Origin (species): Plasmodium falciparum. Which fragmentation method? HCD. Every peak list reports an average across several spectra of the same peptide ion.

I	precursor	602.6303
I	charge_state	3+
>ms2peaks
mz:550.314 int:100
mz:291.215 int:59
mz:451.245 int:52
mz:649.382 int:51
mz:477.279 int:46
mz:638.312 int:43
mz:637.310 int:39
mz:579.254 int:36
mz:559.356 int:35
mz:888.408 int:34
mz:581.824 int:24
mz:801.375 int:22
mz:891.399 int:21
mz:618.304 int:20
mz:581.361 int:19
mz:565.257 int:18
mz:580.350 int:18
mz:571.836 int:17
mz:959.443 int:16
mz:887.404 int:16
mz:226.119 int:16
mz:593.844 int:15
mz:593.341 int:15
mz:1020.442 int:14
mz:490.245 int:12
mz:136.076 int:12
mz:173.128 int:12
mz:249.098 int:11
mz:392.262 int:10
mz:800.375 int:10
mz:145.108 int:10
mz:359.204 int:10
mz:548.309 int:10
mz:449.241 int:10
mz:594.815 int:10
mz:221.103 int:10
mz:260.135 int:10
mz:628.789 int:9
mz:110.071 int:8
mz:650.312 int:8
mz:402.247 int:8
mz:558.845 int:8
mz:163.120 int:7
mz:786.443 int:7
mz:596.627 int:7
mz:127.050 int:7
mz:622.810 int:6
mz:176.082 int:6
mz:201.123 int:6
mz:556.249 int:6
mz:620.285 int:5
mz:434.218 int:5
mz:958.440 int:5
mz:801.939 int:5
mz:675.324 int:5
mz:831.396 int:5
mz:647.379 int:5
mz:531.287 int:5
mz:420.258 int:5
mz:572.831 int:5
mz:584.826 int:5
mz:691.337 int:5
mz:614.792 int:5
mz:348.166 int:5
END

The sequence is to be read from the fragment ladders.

Precursor record: m/z 602.6303 | charge 3+ | neutral mass 1804.869 Da.

y series, read from the C-terminus, beginning at water plus a proton (19.018):
y1 291.215: +272.197 = K(+144.10)
y 451.245: +160.030 = maybe C + G; order not shown
y 550.314: +99.069 = V
y 649.382: +99.068 = V
y 786.443: +137.061 = H
Remainder from the last y ion to MH+: 1019.43 = a stretch of undetermined residues

Reading from the N-terminal end, the b series starts at a proton (1.007):
b1 260.135: +259.128 = D with the terminal +144.10
b2 359.204: +99.069 = V
b3 490.245: +131.041 = M
b4 618.304: +128.059 = Q
b5 675.324: +57.020 = G
b7 891.399: +216.075 = maybe C + L/I, or D + T, or E + S; order not shown
b8 1020.442: +129.043 = E

The steps fix [iTRAQ4plex]-DVMQG[216.075]EHVV[160.030]K[iTRAQ4plex], where a mass stands for residues that they leave open.

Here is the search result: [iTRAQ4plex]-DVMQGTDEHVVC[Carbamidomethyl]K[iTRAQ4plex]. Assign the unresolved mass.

- TD: calculated 216.075, observed 216.075
- C[Carbamidomethyl]: calculated 160.031, observed 160.030
The whole peptide comes to 1804.869 Da, against 1804.869 measured.

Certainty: confident, 99%
Labelled peaks:
110.071: H immonium
145.108: whole tag
260.135: b1
291.215: y1
359.204: b2
434.218: y2-NH3
449.241: y6-H2O^2
451.245: y2
490.245: b3
550.314: y3
579.254: b9^2
596.627: precursor-H2O^3
618.304: b4
628.789: b10^2
649.382: y4
650.312: y10-NH3^2
675.324: b5
786.443: y5
891.399: b7
1020.442: b8